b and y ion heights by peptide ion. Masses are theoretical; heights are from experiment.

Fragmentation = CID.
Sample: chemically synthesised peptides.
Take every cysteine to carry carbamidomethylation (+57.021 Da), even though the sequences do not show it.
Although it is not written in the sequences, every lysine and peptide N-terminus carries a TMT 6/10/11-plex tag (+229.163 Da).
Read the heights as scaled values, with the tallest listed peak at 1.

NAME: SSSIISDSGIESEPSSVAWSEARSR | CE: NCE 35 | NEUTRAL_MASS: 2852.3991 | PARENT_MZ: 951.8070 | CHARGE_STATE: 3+
m/z        RA         assignment
--------------------------------
317.20     0.01       b1
353.19     0.02       y6(2+)
404.23     0.02       b2
418.25     0.01       y3
446.23     0.02       y7(2+)
481.74     0.01       y8(2+)
489.29     0.06       y4
491.27     0.06       b3
531.28     0.03       y9(2+)
574.79     0.03       y10(2+)
604.35     0.11       b4
618.33     0.02       y5
666.84     0.64       y12(2+)
705.36     0.04       y6
717.43     0.13       b5
731.36     0.03       y13(2+)
774.87     0.35       y14(2+)
804.47     0.07       b6
839.40     0.07       y15(2+)
891.44     0.05       y7
895.94     0.03       y16(2+)
919.49     1.00       b7
924.45     0.33       y17(2+)
962.48     0.02       y8
967.96     0.91       y18(2+)
1006.53    0.05       b8
1025.48    0.06       y19(2+)
1061.55    0.02       y9
1063.55    0.11       b9
1068.99    0.08       y20(2+)
1125.54    0.09       y21(2+)
1148.58    0.03       y10
1176.63    0.08       b10
1182.08    0.07       y22(2+)
1225.59    0.09       y23(2+)
1235.61    0.02       y11
1269.11    0.09       y24(2+)
1296.64    0.05       b23(2+)
1305.67    0.16       b11
1332.67    0.06       y12
1340.15    0.10       b24(2+)
1392.71    0.03       b12
1521.75    0.15       b13
1548.74    0.01       y14

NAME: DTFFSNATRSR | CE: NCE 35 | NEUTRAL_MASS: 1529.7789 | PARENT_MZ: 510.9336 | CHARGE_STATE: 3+
m/z        RA         assignment
--------------------------------
175.12     0.05       y1
260.15     0.01       y4(2+)
262.15     0.06       y2
295.67     0.05       y5(2+)
345.20     0.17       b1
352.69     0.05       y6(2+)
396.21     0.05       y7(2+)
418.25     0.04       y3
446.24     0.13       b2
469.74     0.06       y8(2+)
519.30     0.04       y4
543.28     0.06       y9(2+)
590.34     0.05       y5
593.31     1.00       b3
635.32     0.21       b9(2+)
678.84     0.27       b10(2+)
704.38     0.03       y6
740.38     0.26       b4
791.41     0.02       y7
827.41     0.10       b5
941.46     0.04       b6
1012.49    0.02       b7

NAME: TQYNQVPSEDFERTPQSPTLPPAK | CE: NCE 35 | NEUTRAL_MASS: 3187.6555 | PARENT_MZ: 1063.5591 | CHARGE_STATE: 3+
m/z        RA         assignment
--------------------------------
331.22     0.02       b1
376.28     0.09       y1
428.28     0.01       y6(2+)
447.31     0.02       y2
459.28     0.09       b2
544.37     0.10       y3
622.34     0.03       b3
632.88     0.04       y10(2+)
641.42     1.00       y4
736.38     0.10       b4
754.50     0.06       y5
761.45     0.19       y12(2+)
825.97     0.06       y13(2+)
855.55     0.03       y6
864.44     0.37       b5
899.51     0.45       y14(2+)
912.44     0.18       b13(2+)
952.60     0.28       y7
957.02     0.23       y15(2+)
962.97     0.15       b14(2+)
963.51     0.69       b6
1011.49    0.06       b15(2+)
1021.54    0.05       y16(2+)
1039.63    0.16       y8
1075.52    0.04       b16(2+)
1113.58    0.86       y18(2+)
1119.04    0.13       b17(2+)
1147.59    0.03       b8
1163.12    0.18       y19(2+)
1167.56    0.01       b18(2+)
1167.69    0.01       y9
1218.09    0.11       b19(2+)
1227.15    0.02       y20(2+)
1264.75    0.12       y10
1274.63    0.35       b20(2+)
1276.64    0.08       b9
1284.17    0.11       y21(2+)
1323.16    0.05       b21(2+)
1365.79    0.13       y11
1391.66    0.24       b10
1407.20    0.09       b23(2+)
1429.73    0.05       y23(2+)
1521.90    0.03       y12
1538.73    0.02       b11
1650.94    0.02       y13
1667.78    0.09       b12
1798.01    0.01       y14

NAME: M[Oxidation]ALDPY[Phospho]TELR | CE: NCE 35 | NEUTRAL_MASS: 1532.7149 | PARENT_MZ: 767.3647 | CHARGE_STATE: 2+
m/z        RA         assignment
--------------------------------
288.20     0.06       y2
377.21     0.02       b1
448.24     0.02       b2
561.33     0.06       b3
676.35     0.55       b4
858.38     1.00       y6
973.40     0.08       y7
1086.49    0.02       y8
1157.52    0.04       y9
1246.53    0.05       b8
1359.61    0.02       b9